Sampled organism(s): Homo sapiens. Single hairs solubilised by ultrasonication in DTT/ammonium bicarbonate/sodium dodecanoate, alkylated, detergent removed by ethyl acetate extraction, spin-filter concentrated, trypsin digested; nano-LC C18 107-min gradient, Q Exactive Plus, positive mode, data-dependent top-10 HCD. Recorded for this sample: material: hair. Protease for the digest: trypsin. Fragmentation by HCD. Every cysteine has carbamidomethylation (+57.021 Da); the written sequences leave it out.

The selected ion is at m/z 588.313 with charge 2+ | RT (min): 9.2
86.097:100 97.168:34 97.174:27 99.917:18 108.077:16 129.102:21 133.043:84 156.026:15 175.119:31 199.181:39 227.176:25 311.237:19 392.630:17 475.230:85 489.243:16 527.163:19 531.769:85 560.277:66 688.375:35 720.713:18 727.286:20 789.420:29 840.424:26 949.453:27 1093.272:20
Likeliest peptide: ILCTKAENAR
ID confidence: 99%
Modified residues: only the fixed ones
Molecular formula: C48H86N16O16S
Backbone bonds with an ion: 7 of 9
Protein match: Keratin, type I cuticular Ha2 (KRT32, Q14532)
Residues: 157-166
Species: Homo sapiens
Interpreted peaks: 86.097 is immonium L/I, 531.769 is y9 2+, 475.230 is y8 2+, 133.043 is immonium C(cam), 560.277 is y5, 199.181 is a2, 688.375 is y6, 175.119 is y1, 789.420 is y7, 949.453 is y8, 227.176 is b2, 489.243 is y4